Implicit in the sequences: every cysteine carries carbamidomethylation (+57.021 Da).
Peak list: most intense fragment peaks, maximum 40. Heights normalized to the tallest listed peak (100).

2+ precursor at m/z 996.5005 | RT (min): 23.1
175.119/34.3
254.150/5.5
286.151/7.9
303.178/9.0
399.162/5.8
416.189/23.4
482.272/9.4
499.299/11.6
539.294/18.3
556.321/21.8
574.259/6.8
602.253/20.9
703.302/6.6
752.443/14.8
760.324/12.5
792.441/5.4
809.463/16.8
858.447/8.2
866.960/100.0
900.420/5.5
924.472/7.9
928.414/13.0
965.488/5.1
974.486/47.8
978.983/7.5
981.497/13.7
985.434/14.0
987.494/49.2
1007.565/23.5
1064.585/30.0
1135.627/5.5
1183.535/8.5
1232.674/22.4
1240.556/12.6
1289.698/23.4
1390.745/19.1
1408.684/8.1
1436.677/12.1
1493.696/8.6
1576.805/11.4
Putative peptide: SGDRGETGPAGPTGPVGPVGAR, secure
Monoisotopic mass: 1990.9821 Da
Matched intensity: 89%
Bonds covered: 15 of 21
Neutral mass: 1990.986 Da
Residues whose order the peaks leave open: S1-G2, G5-E6, P12-T13, P15-V16, P18-V19, G20-A21
Peak identities: y1+ = 175.119 | y3+ = 303.178 | y5+ = 499.299 | y6+ = 556.321 | y8+ = 752.443 | y9+ = 809.463 | y11+ = 1007.565 | y12+ = 1064.585 | y13+ = 1135.627 | y14+ = 1232.674 | y15+ = 1289.698 | y16+ = 1390.745 | y18+ = 1576.805 | y19++ = 866.960 | y20++ = 924.472 | b4+ = 416.189 | b6+ = 602.253 | b7+ = 703.302 | b8+ = 760.324 | b10+ = 928.414 | b11+ = 985.434 | b13+ = 1183.535 | b14+ = 1240.556 | b16+ = 1436.677 | b17+ = 1493.696 | y3-NH3+ = 286.151 | y5-NH3+ = 482.272 | y6-NH3+ = 539.294 | y9-NH3+ = 792.441 | y19-NH3++ = 858.447 | b4-NH3+ = 399.162 | a6+ = 574.259 | a10+ = 900.420 | a16+ = 1408.684 | precursor-H2O++ = 987.494 | internal GPV = 254.150

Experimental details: Species of origin: Homo sapiens. Conditions of this sample: clinical group: histologically normal; time: adult; material: kidney; extract: basic reversed-phase peptide fractionation; method: basic reversed-phase fractionation, LTQ Orbitrap Velos; fraction: 17. Precursors were fragmented using HCD.